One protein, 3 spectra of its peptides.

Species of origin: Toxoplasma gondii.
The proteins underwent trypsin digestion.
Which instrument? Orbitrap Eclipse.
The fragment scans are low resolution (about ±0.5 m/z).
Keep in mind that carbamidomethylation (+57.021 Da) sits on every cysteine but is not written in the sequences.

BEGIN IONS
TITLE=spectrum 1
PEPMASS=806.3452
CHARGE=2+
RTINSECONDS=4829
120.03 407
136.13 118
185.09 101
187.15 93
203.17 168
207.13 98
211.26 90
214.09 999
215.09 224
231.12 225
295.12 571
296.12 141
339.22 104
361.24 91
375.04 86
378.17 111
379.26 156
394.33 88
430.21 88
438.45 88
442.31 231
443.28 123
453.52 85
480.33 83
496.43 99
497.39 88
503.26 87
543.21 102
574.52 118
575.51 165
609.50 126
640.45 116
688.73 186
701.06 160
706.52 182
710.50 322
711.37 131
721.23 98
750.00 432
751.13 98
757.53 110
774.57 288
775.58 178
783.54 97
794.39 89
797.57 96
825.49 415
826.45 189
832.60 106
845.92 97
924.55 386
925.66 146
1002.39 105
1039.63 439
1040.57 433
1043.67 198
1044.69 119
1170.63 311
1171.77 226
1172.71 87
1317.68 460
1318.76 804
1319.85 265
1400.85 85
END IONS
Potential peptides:
#1 FM[Oxidation]FMDVDTETGFR [0.99]
Identified fragments:
mz,ion
295.12,b2
361.24,y3-H2O
379.26,y3
442.31,b3
480.33,y4
609.50,y5
710.50,y6
711.37,y6 M+1
797.57,p-H2O++
825.49,y7
826.45,y7 M+1
924.55,y8
925.66,y8 M+1
1039.63,y9
1170.63,y10
1171.77,y10 M+1
1317.68,y11

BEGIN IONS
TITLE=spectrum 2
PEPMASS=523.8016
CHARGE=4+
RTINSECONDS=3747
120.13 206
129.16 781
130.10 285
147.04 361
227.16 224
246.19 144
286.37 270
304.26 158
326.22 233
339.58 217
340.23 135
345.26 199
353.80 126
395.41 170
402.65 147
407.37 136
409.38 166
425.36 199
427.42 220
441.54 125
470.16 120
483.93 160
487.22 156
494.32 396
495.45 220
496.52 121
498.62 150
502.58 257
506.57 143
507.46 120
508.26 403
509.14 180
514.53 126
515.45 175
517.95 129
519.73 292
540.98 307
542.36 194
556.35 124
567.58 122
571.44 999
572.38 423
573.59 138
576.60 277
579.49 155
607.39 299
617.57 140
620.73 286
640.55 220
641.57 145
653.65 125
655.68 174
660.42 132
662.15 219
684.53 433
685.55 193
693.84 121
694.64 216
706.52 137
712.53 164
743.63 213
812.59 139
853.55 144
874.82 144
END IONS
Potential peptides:
#1 DKLHLVM[Oxidation]INAEKLPEVVK [0.99]
Identified fragments:
mz,ion
129.16,y1-H2O
147.04,y1
227.16,b2-NH3
246.19,y2
286.37,y5++
304.26,b5++
340.23,b3-NH3
345.26,y3
353.80,b6++
427.42,b7++
483.93,b8++
494.32,b4
508.26,b13+++
540.98,b9++
571.44,y5
572.38,y5 M+1
576.60,b10++
607.39,b5
620.73,y11++
684.53,y6
685.55,y6 M+1
693.84,y12++
706.52,b6
743.63,y13++
812.59,y7
853.55,b7
874.82,b15++

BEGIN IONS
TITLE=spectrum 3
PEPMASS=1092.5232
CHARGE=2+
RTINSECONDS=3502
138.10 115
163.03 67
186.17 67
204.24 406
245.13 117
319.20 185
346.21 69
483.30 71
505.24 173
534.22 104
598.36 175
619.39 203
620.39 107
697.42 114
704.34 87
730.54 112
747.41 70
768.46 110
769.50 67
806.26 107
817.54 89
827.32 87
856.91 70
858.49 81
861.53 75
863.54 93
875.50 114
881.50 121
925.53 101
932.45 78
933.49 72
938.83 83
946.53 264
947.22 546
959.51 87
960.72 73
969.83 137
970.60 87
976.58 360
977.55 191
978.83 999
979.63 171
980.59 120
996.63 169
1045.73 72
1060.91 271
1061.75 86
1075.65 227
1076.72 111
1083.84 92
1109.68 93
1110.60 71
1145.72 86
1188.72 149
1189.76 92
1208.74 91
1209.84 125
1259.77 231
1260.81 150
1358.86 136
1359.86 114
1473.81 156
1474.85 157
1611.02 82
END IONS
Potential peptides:
#1 IDPM[Oxidation]THDVALVTQQNWDGK [0.99]
Identified fragments:
mz,ion
186.17,y2-H2O
204.24,y2
319.20,y3
505.24,y4
619.39,y5
620.39,y5 M+1
747.41,y6
806.26,y14++
856.91,y15++
858.49,y7-NH3
875.50,y7
925.53,b8
959.51,y8-NH3
976.58,y8
977.55,y8 M+1
978.83,y17++
996.63,b9
1075.65,y9
1076.72,y9 M+1
1083.84,p-H2O++
1109.68,b10
1110.60,b10 M+1
1188.72,y10
1189.76,y10 M+1
1208.74,b11
1259.77,y11
1260.81,y11 M+1
1358.86,y12
1359.86,y12 M+1
1473.81,y13
1474.85,y13 M+1
1611.02,y14

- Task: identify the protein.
  Thioredoxin, putative (TGME49_209950, A0A125YN61).

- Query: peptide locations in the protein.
  IDPMTHDVALVTQQNWDGK (28-46), DKLHLVMINAEKLPEVVK (190-207), FMFMDVDTETGFR (332-344).

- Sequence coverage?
  Sequence coverage: 50/424 residues, 12%.